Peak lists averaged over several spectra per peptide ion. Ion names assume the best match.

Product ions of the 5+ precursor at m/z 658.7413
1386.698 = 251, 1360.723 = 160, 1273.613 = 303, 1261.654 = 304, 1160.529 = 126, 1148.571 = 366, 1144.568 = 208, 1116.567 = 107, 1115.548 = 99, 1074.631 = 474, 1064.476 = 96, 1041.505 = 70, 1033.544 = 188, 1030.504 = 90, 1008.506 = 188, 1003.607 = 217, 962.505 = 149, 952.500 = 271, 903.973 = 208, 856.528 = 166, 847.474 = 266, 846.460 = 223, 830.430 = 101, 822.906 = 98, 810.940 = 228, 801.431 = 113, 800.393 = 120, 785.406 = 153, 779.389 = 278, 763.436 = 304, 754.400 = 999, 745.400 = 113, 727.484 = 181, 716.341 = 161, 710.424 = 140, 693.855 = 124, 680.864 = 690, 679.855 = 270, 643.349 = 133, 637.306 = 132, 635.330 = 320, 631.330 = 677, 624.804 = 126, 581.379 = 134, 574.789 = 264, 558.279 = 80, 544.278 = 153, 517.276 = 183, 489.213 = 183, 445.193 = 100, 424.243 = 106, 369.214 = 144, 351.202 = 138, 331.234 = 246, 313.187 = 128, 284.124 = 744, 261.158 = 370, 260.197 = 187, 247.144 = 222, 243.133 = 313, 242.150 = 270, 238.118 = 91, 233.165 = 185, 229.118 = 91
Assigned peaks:
754.400 y(13)²⁺
284.124 int PDA
680.864 y(12)²⁺
631.330 y(11)²⁺
261.158 int LF
1148.571 y(10)
635.330 y(17)³⁺
243.133 b(2)
1261.654 y(11)
1273.613 b(13)
952.500 y(17)²⁺
847.474 y(7)
574.789 y(10)²⁺
1386.698 b(14)
331.234 y(3)
810.940 y(14)²⁺
846.460 y(15)²⁺
247.144 int FV
903.973 y(16)²⁺
1033.544 y(9)
260.197 y(2)
233.165 int LF-CO
517.276 y(9)²⁺
1360.723 y(12)
785.406 b(8)
544.278 int PDALF
962.505 y(8)
710.424 y(6)
581.379 y(5)
643.349 int PDALFV
637.306 b(13)²⁺
693.855 b(14)²⁺
745.400 y(13)-H2O²⁺
424.243 y(7)²⁺
445.193 b(4)
229.118 int ID
558.279 b(5)
Peptide call: LEN(+0.98)SLGGIKDMGGLPDALFVIDADHEHIAIK (99%)
Chemical formula: C146H233N37O47S; Share of listed intensity explained: 68%; Backbone bonds with an ion: 20 of 30; Source protein: Small ribosomal subunit protein uS2 (rpsB, P0A7V0); Organism: Escherichia coli

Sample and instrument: Species of origin: Escherichia coli. Fragmentation method: HCD.